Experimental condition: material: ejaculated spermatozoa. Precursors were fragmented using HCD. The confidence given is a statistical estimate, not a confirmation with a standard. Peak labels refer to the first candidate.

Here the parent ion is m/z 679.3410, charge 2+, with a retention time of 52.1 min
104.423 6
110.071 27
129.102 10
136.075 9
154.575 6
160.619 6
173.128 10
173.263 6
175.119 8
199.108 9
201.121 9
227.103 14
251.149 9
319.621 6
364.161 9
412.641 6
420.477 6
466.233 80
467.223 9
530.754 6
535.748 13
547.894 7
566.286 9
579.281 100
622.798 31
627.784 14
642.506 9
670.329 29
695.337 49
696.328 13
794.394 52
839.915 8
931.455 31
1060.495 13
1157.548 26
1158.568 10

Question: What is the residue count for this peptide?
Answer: Residues: 11.

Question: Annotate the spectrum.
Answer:
| m/z | ion |
|---|---|
| 110.07 | imm H |
| 136.08 | imm Y |
| 173.13 | a2 |
| 175.12 | y1 |
| 199.11 | internal PE-CO |
| 201.12 | b2 |
| 227.10 | internal PE |
| 364.16 | internal PEH |
| 466.23 | y7++ |
| 467.22 | y3 |
| 530.75 | y8++ |
| 566.29 | y4 |
| 579.28 | y9++ |
| 622.80 | y10++ |
| 670.33 | precursor-H2O++ |
| 695.34 | y5 |
| 794.39 | y6 |
| 931.46 | y7 |
| 1060.50 | y8 |
| 1157.55 | y9 |

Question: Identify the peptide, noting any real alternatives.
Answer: LSPEHVEVYER, near certain, 99%

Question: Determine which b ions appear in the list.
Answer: b2.

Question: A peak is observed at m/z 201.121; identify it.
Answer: m/z 201.121 = b2; the first 2 residues (LS), charge 1+.